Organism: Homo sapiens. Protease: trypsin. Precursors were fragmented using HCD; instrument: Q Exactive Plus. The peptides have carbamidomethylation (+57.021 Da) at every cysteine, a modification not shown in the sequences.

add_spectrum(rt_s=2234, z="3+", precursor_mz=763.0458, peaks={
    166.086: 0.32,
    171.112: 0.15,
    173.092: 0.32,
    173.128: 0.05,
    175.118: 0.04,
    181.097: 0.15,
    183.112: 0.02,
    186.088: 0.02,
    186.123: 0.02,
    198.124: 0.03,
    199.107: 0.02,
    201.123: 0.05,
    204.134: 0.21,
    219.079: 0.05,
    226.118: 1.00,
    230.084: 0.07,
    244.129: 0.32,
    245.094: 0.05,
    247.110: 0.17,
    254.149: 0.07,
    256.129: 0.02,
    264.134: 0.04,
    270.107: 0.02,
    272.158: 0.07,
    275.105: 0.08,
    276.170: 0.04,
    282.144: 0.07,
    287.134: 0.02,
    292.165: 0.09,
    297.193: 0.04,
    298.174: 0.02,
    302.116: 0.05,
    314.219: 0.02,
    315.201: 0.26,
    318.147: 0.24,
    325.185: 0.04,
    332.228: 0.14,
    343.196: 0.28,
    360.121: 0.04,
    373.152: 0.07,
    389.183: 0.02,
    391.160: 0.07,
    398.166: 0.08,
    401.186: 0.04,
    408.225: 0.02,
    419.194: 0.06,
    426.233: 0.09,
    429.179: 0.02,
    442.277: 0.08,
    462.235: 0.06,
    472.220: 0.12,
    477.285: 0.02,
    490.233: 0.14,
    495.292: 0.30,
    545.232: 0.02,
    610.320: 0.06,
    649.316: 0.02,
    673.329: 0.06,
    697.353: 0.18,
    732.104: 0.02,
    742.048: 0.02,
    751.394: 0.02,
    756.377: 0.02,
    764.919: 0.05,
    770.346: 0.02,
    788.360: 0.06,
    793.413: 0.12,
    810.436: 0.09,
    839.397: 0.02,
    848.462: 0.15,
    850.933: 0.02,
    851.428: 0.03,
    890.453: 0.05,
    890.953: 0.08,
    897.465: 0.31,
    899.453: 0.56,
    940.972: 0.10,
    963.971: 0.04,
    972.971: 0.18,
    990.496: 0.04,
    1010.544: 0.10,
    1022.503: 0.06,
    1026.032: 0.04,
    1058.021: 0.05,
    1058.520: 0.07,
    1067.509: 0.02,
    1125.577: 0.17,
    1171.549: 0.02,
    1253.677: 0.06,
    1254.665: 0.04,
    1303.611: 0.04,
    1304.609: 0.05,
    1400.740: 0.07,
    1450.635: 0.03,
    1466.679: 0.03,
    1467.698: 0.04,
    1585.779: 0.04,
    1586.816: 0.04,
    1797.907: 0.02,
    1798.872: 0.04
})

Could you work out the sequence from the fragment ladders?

Precursor at m/z 763.0458 and 3+, hence neutral mass 2286.116 Da.

y ions, from the C-terminus, starting at water plus a proton (19.018):
y2 204.134: +185.116 = a gap (could be G + K, in either order)
y3 332.228: +128.094 = K
y4 495.292: +163.064 = Y
y5 610.320: +115.028 = D
y6 697.353: +87.033 = S
y7 810.436: +113.083 = L/I
y8 897.465: +87.029 = S
y9 1010.544: +113.079 = L/I
y10 1125.577: +115.033 = D
y11 1253.677: +128.100 = K
y12 1400.740: +147.063 = F
y? 1797.907: +397.167 = unidentified residues
MH+ exceeds the last y ion by 489.22, corresponding to unidentified residues

The b ladder begins at 1.007 (a proton) and is read from the N-terminus:
b2 173.092: +172.085 = a gap (could be A + T, in either order)
b3 244.129: +71.037 = A
b4 343.196: +99.067 = V
b5 490.233: +147.037 = M(+15.99)

Combined: <172.085>AVM[+15.9949]<397.167>FKDLSLSDYK<185.116>. These steps give only the mass of each gap. L stands for leucine or isoleucine, which have the same mass.

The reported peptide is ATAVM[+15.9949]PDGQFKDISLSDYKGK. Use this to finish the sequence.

172.085 = AT (calculated 172.085)
397.167 = PDGQ (calculated 397.160)
185.116 = GK (calculated 185.116)
Total: 2286.120 Da calculated, 2286.116 Da from the precursor.

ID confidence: 99%
Peak labels: 226.118 b3-H2O | 899.453 y16++ | 244.129 b3 | 173.092 b2 | 897.465 y8 | 495.292 y4 | 343.196 b4 | 315.201 y3-NH3 | 318.147 int(AVM[+15.9949]) | 204.134 y2 | 697.353 y6 | 972.971 y17++ | 1125.577 y10 | 247.110 int(VM[+15.9949]) | 171.112 int(AV) | 332.228 y3 | 490.233 b5 | 793.413 y14++ | 472.220 b5-H2O | 940.972 y17-CH4SO++ | 1010.544 y9 | 426.233 b5-CH4SO | 292.165 int(YK) | 810.436 y7 | 398.166 int(PDGQ) | 890.953 y16-H2O++ M+1 | 1058.520 y19++ M+1 | 272.158 int(TAV) | 1400.740 y12 | 254.149 int(TAV-H2O) | 1253.677 y11 | 462.235 a5 | 673.329 int(PDGQFK) | 419.194 int(TAVM[+15.9949]) | 1022.503 y18++ | 610.320 y5 | 890.453 y16-H2O++ | 201.123 int(IS) | 173.128 int(IS-CO) | 1058.021 y19++ | 245.094 int(M[+15.9949]P) | 325.185 b4-H2O | 276.170 int(FK) | 360.121 int(M[+15.9949]PD) | 963.971 y17-H2O++ | 851.428 y15++ M+1 | 186.123 y2-H2O | 314.219 y3-H2O | 1797.907 y16 | 545.232 int(PDGQF) | 270.107 int(PDG) | 186.088 int(GQ) | 850.933 y15++ | 183.112 int(IS-H2O) | 477.285 y4-H2O